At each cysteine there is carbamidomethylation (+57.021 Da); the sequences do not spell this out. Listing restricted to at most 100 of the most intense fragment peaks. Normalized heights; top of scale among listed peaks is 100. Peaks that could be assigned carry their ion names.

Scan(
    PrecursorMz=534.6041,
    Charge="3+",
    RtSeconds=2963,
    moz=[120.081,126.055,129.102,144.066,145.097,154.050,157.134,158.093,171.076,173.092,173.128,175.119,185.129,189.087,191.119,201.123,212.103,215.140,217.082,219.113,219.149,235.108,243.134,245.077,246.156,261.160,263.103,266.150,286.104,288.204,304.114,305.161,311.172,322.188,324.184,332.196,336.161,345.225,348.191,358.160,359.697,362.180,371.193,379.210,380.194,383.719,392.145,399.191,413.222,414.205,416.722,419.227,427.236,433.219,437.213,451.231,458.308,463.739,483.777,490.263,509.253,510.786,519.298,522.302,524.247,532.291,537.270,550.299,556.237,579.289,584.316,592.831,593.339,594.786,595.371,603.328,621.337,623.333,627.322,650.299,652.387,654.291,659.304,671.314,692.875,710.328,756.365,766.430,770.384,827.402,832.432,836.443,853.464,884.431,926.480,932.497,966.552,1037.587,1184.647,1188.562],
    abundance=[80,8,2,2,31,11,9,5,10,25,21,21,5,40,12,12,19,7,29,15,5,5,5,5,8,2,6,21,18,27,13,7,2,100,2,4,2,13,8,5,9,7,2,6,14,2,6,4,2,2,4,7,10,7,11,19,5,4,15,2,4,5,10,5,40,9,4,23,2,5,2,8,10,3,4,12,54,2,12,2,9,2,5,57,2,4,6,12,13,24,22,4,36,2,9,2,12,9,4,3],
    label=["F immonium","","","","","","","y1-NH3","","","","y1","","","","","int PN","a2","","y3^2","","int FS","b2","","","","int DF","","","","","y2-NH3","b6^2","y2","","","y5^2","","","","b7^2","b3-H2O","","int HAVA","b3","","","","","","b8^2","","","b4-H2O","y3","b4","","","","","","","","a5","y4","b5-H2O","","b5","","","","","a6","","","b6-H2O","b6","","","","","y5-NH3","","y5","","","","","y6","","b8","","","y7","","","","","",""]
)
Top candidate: ELHAVAPNVFSDFR
Chance of being right: 0.90
Not ruled out: none found
Modified residues: none; Elemental formula: C73H108N20O21; Theoretical neutral mass: 1600.7998 Da; Protein match: Flavin-dependent thymidylate synthase (thyX, Q0RDU1); Location: 225-238
Probable second peptide in the scan: SESLFALSNGHIGLR [z=3] - b2 217.082, y2 288.204, b3 304.114, y3 345.225, y4 458.308, y5 595.371, y6 652.387, y7 766.430, y8 853.464, y9 966.552, y10 1037.587

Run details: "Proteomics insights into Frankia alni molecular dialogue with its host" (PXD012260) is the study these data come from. The sample analysed here came from Frankia alni ACN14a. Sample conditions: strain: ACN14a. Digestion: trypsin. Tandem mass spectra were obtained on Q Exactive.